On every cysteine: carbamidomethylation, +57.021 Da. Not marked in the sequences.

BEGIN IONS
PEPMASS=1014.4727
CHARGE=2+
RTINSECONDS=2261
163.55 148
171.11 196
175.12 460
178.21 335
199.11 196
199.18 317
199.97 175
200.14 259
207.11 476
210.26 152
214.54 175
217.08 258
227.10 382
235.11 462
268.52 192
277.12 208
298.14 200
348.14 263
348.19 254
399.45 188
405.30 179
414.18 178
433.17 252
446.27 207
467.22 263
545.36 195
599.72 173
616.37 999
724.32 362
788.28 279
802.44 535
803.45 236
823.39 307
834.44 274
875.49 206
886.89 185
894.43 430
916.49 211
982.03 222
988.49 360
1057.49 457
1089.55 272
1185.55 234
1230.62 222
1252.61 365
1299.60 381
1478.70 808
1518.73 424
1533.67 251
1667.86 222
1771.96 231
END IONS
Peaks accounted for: {"175.12": "y1+ +R", "446.27": "y4+ +GTL", "616.37": "y6+ +GI", "802.44": "y8+ +AD", "988.49": "y10+ +AN[Deamidated]", "1089.55": "y11+ +T", "1252.61": "y12+ +Y", "1478.70": "y14+ +PE"}
Assignment: VSFDTPEYTAN[Deamidated]ADGIGTLR
ID confidence: 75%
Competing matches: none
Measured neutral mass: 2026.931 Da

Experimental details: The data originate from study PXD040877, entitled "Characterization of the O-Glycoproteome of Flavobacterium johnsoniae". The analysed material came from Flavobacterium johnsoniae UW101. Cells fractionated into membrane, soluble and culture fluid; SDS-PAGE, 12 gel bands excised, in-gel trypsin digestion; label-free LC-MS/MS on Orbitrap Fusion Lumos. The peptides come from proteins digested with trypsin. Recorded on Orbitrap Fusion Lumos.